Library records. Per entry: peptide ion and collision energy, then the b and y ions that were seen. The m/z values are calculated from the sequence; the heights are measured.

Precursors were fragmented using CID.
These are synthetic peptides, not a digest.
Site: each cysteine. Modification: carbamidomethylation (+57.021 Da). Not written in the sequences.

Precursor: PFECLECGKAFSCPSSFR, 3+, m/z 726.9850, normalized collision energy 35
205.113 -> 1 y3 2+
245.128 -> 6 b2
297.156 -> 1 y5 2+
322.187 -> 1 y2
374.171 -> 7 b3
377.171 -> 2 y6 2+
409.219 -> 1 y3
420.687 -> 1 y7 2+
494.221 -> 1 y8 2+
496.251 -> 3 y4
534.202 -> 5 b4
561.241 -> 1 b9 2+
593.304 -> 40 y5
596.760 -> 9 b10 2+
622.298 -> 8 y11 2+
647.286 -> 9 b5
670.294 -> 8 b11 2+
702.313 -> 22 y12 2+
713.810 -> 4 b12 2+
753.335 -> 14 y6
766.835 -> 15 y13 2+
776.328 -> 12 b6
793.825 -> 4 b13 2+
823.377 -> 18 y14 2+
840.367 -> 28 y7
842.352 -> 2 b14 2+
903.392 -> 40 y15 2+
929.384 -> 1 b16 2+
936.359 -> 7 b7
967.913 -> 100 y16 2+
987.435 -> 19 y8
993.380 -> 3 b8
1002.918 -> 1 b17 2+
1041.448 -> 38 y17 2+
1058.472 -> 16 y9
1121.475 -> 5 b9
1186.567 -> 1 y10
1192.513 -> 3 b10
1243.589 -> 2 y11
1339.581 -> 1 b11
1403.620 -> 1 y12
1426.613 -> 1 b12
1532.662 -> 1 y13
1586.644 -> 1 b13

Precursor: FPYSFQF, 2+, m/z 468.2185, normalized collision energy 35
166.086 -> 37 y1
245.128 -> 5 b2
294.145 -> 11 y2
408.192 -> 5 b3
495.224 -> 3 b4
528.245 -> 1 y4
642.292 -> 13 b5
691.309 -> 5 y5
770.351 -> 100 b6
788.361 -> 7 y6

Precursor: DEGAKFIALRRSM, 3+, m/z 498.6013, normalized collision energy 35
150.058 -> 2 y1
197.099 -> 1 y3 2+
237.090 -> 1 y2
245.077 -> 10 b2
251.119 -> 1 b5 2+
275.150 -> 1 y4 2+
302.098 -> 7 b3
367.211 -> 4 y6 2+
381.195 -> 1 b7 2+
393.191 -> 2 y3
416.714 -> 6 b8 2+
423.753 -> 7 y7 2+
497.287 -> 1 y8 2+
501.230 -> 1 b5
549.293 -> 6 y4
551.306 -> 2 b10 2+
561.334 -> 26 y9 2+
596.853 -> 21 y10 2+
625.364 -> 100 y11 2+
629.357 -> 4 b11 2+
648.299 -> 2 b6
662.377 -> 3 y5
672.873 -> 12 b12 2+
689.885 -> 5 y12 2+
733.414 -> 1 y6
761.383 -> 1 b7
832.420 -> 1 b8
846.498 -> 2 y7
945.504 -> 1 b9
1101.605 -> 1 b10

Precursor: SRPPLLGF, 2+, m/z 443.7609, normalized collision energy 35
166.086 -> 30 y1
219.627 -> 1 b4 2+
223.108 -> 59 y2
244.140 -> 36 b2
276.169 -> 1 b5 2+
332.711 -> 6 b6 2+
336.192 -> 19 y3
341.193 -> 1 b3
361.221 -> 25 b7 2+
400.245 -> 1 y7 2+
438.246 -> 1 b4
449.276 -> 1 y4
546.329 -> 1 y5
551.330 -> 33 b5
643.381 -> 62 y6
664.414 -> 100 b6
721.436 -> 43 b7
799.482 -> 1 y7

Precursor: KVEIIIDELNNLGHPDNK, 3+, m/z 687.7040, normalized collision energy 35
228.171 -> 8 b2
237.121 -> 1 y4 2+
261.156 -> 16 y2
292.194 -> 1 b5 2+
334.162 -> 5 y6 2+
357.213 -> 7 b3
376.183 -> 5 y3
406.250 -> 1 b7 2+
447.725 -> 4 y8 2+
470.297 -> 11 b4
473.235 -> 39 y4
527.313 -> 4 b9 2+
561.289 -> 7 y10 2+
583.381 -> 33 b5
584.335 -> 12 b10 2+
610.294 -> 10 y5
625.810 -> 15 y11 2+
641.356 -> 14 b11 2+
667.316 -> 27 y6
696.465 -> 10 b6
697.898 -> 6 b12 2+
726.409 -> 7 b13 2+
739.865 -> 10 y13 2+
780.400 -> 19 y7
794.938 -> 37 b14 2+
796.407 -> 30 y14 2+
811.492 -> 12 b7
843.465 -> 11 b15 2+
894.443 -> 10 y8
900.978 -> 66 b16 2+
917.471 -> 100 y16 2+
940.535 -> 19 b8
958.000 -> 71 b17 2+
967.005 -> 80 y17 2+
1008.486 -> 7 y9
1053.619 -> 6 b9
1121.570 -> 2 y10
1167.662 -> 4 b10
1250.612 -> 1 y11
1281.705 -> 2 b11
1365.639 -> 1 y12
1394.789 -> 2 b12
1451.810 -> 2 b13
1478.723 -> 1 y13
1588.869 -> 1 b14
1685.922 -> 1 b15

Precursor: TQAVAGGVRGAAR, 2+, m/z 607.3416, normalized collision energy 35
175.119 -> 5 y1
230.114 -> 15 b2
246.156 -> 1 y2
301.151 -> 21 b3
315.196 -> 1 y6 2+
317.193 -> 1 y3
343.706 -> 1 y7 2+
372.217 -> 10 y8 2+
374.215 -> 11 y4
400.219 -> 4 b4
407.736 -> 4 y9 2+
449.249 -> 1 b10 2+
457.270 -> 5 y10 2+
471.256 -> 3 b5
484.767 -> 4 b11 2+
492.789 -> 13 y11 2+
520.286 -> 4 b12 2+
528.278 -> 3 b6
530.316 -> 4 y5
556.818 -> 6 y12 2+
585.299 -> 100 b7
629.384 -> 1 y6
684.367 -> 2 b8
686.406 -> 3 y7
743.427 -> 6 y8
814.464 -> 9 y9
840.469 -> 12 b9
897.490 -> 6 b10
913.533 -> 2 y10
968.527 -> 11 b11
984.570 -> 7 y11
1039.564 -> 23 b12
1112.628 -> 1 y12

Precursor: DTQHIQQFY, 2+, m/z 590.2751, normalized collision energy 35
182.081 -> 8 y1
217.082 -> 1 b2
298.145 -> 1 b5 2+
329.150 -> 25 y2
345.140 -> 1 b3
362.175 -> 1 b6 2+
418.208 -> 1 y6 2+
426.204 -> 8 b7 2+
457.208 -> 12 y3
482.199 -> 10 b4
482.238 -> 10 y7 2+
499.738 -> 100 b8 2+
532.762 -> 1 y8 2+
595.283 -> 3 b5
698.351 -> 1 y5
723.342 -> 29 b6
835.410 -> 1 y6
851.401 -> 42 b7
963.468 -> 1 y7
998.469 -> 28 b8